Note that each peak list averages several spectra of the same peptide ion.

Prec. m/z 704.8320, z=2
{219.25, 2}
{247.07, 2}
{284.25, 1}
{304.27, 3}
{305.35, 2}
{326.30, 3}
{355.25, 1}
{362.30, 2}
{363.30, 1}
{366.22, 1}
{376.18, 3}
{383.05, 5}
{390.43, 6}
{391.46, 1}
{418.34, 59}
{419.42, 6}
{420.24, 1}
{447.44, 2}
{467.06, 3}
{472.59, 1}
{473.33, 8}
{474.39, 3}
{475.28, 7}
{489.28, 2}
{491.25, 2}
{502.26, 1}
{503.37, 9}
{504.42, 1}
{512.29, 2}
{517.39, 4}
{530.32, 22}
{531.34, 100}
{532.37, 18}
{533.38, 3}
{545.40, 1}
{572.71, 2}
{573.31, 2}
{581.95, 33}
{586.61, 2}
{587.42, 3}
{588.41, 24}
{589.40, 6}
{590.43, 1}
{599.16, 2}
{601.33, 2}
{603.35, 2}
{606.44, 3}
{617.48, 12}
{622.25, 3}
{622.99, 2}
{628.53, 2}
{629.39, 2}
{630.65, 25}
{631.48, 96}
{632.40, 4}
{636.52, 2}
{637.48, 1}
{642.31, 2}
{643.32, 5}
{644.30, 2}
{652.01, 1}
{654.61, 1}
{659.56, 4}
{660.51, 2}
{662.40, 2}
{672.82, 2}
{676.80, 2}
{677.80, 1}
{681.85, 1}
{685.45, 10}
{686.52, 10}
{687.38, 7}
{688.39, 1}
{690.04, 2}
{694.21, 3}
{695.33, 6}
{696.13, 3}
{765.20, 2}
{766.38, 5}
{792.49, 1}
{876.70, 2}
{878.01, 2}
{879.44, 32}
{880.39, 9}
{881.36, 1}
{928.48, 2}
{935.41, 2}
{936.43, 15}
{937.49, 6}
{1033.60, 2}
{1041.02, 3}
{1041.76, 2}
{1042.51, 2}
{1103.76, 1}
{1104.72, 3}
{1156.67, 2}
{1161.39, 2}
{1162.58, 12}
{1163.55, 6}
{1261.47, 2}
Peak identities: y2 (247.07), y3 (376.18), y5 (530.32), y6 (643.32), b3 (606.44), b4 (766.38), b5 (879.44), b6 (936.43), b8 (1162.58), b3-H2O (588.41), b2-H2O or y4 (473.33), b3-H2O iso1 (589.40), y6 iso1 (644.30), b5 iso1 (880.39), b6 iso1 (937.49), b8 iso1 (1163.55)
Call: (itraq8)-ADDC(cam)IGPEVE
Chance of being right: 99%
Other contenders: nothing close
Share of listed intensity explained: 23% | Backbone bonds with an ion: 6 of 9 | Residues whose order the peaks leave open: A1-D3, V9-E10

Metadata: Sample organism: Arabidopsis thaliana. Fragmented using CID. Expect fragment mass errors of up to 0.5 m/z.